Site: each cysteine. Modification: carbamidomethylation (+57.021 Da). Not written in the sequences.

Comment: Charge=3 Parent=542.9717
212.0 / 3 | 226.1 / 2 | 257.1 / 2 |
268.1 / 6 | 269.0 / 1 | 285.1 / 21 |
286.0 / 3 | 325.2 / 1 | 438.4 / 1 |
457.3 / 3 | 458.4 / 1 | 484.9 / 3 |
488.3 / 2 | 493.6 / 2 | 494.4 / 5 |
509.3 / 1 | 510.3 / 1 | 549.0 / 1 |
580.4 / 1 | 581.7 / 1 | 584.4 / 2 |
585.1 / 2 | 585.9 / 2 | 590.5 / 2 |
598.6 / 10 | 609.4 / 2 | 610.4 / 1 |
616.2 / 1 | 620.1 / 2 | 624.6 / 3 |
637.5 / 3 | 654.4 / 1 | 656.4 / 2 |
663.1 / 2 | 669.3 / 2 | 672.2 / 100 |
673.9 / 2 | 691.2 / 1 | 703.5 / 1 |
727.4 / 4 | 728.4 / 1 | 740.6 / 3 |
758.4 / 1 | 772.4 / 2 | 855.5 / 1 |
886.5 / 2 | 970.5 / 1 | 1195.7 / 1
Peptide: FHPQVYKAAKPLVE
Confidence: firm, 99%
Mods: none; Calculated monoisotopic mass: 1625.8930 Da; Precursor error: +0.2 ppm; Protein: NAD/NADP-dependent indole-3-acetaldehyde reductase (SPAC19G12.09, O13848); Taxon: Schizosaccharomyces pombe
Interpreted peaks:
a2: 257.1
b2-NH3: 268.1
b2: 285.1
y4: 457.3
y4 13C: 458.4
y12^2+: 672.2
y7: 727.4
y7 13C: 728.4
b6: 772.4
y8: 855.5

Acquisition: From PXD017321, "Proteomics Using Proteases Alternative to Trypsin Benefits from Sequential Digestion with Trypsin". Sample species: Schizosaccharomyces pombe OY26. Sample details: strain: oy26; material: whole cell lysate; extract: in-gel digest with GluC. Peptides were produced with Glu-C as the protease. Acquired on LTQ Orbitrap Elite with CID. Fragment tolerance: 0.5 m/z.